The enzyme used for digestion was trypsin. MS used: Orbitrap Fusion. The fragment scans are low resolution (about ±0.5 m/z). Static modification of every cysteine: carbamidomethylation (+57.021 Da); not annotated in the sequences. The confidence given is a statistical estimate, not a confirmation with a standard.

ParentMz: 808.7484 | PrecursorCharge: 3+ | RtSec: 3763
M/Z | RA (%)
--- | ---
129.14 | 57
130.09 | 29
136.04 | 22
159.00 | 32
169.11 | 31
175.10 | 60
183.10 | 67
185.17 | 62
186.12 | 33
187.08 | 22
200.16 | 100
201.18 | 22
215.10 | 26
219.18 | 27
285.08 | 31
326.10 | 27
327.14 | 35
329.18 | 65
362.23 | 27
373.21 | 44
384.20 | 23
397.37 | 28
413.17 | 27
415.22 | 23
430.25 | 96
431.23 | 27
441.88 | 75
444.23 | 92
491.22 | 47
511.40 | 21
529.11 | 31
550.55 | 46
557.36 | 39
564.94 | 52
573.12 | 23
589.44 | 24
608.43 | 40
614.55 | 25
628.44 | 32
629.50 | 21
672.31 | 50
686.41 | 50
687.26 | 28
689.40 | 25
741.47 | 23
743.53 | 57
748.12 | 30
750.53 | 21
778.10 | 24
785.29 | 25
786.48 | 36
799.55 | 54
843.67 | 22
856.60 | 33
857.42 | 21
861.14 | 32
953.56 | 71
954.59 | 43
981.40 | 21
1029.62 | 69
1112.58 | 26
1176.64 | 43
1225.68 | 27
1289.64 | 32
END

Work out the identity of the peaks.
175.10 (y1) | 430.25 (y4) | 529.11 (y5) | 628.44 (y6) | 743.53 (y7) | 856.60 (y8) | 953.56 (y9) | 785.29 (b8) | 441.88 (b9 2+) | 981.40 (b10) | 564.94 (b11 2+) | 614.55 (b12 2+) | 672.31 (b13 2+) | 413.17 (y4-NH3) | 511.40 (y5-H2O) | 491.22 (b10 2+ or b14 3+) | 431.23 (y4 isotope) | 857.42 (y8 isotope) | 954.59 (y9 isotope)

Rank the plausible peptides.
LHHGGPGEPVFVDEPIDVVPGTR
Match probability: 99%